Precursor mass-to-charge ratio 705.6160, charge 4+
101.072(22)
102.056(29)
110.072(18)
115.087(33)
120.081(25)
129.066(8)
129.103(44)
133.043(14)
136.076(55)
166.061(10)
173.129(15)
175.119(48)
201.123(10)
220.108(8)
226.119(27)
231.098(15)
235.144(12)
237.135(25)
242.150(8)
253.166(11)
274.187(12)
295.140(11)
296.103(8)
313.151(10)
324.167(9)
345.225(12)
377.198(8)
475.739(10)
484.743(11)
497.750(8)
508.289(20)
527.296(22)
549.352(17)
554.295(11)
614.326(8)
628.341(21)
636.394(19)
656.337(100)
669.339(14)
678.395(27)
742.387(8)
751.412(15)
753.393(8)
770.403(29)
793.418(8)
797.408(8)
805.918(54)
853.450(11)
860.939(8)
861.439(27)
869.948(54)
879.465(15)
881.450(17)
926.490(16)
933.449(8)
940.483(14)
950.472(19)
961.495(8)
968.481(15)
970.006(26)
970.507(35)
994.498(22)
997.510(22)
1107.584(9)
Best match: LRQEEPQSLQAAVRTDGFDEFKVR
Assignment confidence: 99%
Also possible: -
Mods: none
Elemental formula: C122H195N37O40
Calculated mass: 2818.4362 Da
Cleavages seen: 15 of 23
Species: Homo sapiens
Stretches of unproven order: L1-E4, A12-D16, F21-K22
Annotated peaks: 101.072 is immonium Q, 102.056 is immonium E, 120.081 is immonium F, 173.129 is SL-CO internal, 175.119 is y1, 201.123 is SL internal, 226.119 is PQ internal, 242.150 is LQ internal, 253.166 is b2-NH3, 274.187 is y2, 295.140 is PQS-H2O internal, 313.151 is PQS internal, 377.198 is b6++, 475.739 is b8-H2O++, 484.743 is b8++, 527.296 is b4, 549.352 is y4, 554.295 is PQSLQ internal, 628.341 is a5, 656.337 is b5, 678.395 is y5, 753.393 is b6, 770.403 is y13++, 793.418 is y6, 797.408 is y14-NH3++, 805.918 is y14++, 853.450 is a7, 860.939 is y15-H2O++, 861.439 is y15-NH3++, 869.948 is y15++, 881.450 is b7, 926.490 is y16++, 940.483 is y7, 950.472 is b8-H2O, 961.495 is y17-NH3++, 968.481 is b8, 970.006 is y17++, 970.507 is y17++ M+1, 997.510 is y8

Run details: The sample was obtained from Homo sapiens. Experimental condition: material: peripheral blood mononuclear cells; treatment: inflammatory stimulation plus dexamethasone; extract: nuclear proteins; method: Q Exactive LC-MS/MS. Peptides were produced with trypsin as the protease. Precursor fragmentation: HCD.